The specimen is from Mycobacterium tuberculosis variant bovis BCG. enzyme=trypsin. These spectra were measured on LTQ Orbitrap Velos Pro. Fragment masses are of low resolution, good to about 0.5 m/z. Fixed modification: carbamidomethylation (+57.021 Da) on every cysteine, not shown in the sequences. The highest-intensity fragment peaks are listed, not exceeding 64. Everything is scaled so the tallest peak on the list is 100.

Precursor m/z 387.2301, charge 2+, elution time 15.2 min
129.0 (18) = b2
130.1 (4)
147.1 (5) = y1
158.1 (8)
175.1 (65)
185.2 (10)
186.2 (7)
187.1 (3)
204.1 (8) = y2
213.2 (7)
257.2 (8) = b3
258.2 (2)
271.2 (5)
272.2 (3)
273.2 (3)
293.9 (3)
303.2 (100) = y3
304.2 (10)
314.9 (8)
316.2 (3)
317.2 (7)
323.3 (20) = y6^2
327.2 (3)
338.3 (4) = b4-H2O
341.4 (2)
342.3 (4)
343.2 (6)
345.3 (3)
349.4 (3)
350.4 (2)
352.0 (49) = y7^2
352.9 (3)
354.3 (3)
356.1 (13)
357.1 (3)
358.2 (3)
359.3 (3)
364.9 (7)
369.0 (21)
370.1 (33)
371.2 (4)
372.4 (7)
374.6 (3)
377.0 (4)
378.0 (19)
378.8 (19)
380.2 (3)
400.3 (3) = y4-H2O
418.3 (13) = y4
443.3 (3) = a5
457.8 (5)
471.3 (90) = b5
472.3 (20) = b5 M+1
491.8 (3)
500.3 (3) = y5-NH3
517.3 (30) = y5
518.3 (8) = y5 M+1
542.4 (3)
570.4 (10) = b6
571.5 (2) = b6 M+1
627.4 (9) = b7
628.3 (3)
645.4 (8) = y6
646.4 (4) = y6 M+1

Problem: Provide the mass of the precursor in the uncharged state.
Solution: A neutral mass of 772.446 Da follows from (m/z − 1.00728) × 2.

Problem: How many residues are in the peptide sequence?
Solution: The peptide is 8 residues long.

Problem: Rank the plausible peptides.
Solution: AGKVDVGK (confidence 0.99)